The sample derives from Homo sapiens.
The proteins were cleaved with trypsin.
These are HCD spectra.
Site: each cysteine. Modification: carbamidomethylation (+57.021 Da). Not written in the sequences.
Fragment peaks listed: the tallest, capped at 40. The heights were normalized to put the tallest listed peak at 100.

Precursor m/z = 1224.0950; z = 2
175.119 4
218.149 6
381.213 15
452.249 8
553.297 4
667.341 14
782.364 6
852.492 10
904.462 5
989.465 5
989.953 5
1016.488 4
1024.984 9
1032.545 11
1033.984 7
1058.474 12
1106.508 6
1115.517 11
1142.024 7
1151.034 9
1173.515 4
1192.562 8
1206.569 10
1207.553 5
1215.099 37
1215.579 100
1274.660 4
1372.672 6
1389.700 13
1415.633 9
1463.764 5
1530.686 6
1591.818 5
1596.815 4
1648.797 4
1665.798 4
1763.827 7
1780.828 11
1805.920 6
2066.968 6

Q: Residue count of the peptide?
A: 20 residues long.

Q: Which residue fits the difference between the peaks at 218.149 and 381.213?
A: The gap comes to 163.064. The residue that fits is tyrosine (Y), residue mass 163.063.

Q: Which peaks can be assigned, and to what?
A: 218.149 y2; 381.213 y3; 452.249 y4; 553.297 y5; 667.341 y6; 782.364 y7; 989.465 b16-H2O++; 989.953 b16-NH3++; 1024.984 b17-H2O++; 1032.545 b8; 1033.984 b17++; 1058.474 y9; 1106.508 b18-H2O++; 1115.517 b18++; 1142.024 b19-H2O++; 1151.034 b19++; 1173.515 y10; 1215.099 p-H2O++; 1215.579 p-NH3++; 1274.660 b10; 1372.672 b11-NH3; 1389.700 b11; 1415.633 y12; 1648.797 b13-NH3; 1665.798 b13; 1763.827 b14-NH3; 1780.828 b14; 2066.968 b17

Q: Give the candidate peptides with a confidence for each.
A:
* QKYELRVDLEDFEN[Deamidated]NTAYAK (confidence 0.99)

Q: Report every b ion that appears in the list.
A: b8, b10, b11, b13, b14, b17, b18 and b19.

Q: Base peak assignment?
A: That's p-NH3++ at m/z 1215.579, in other words the whole peptide after loss of ammonia.

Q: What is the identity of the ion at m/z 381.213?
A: m/z 381.213 is identified as y3, representing the last 3 residues (YAK), charge 1+.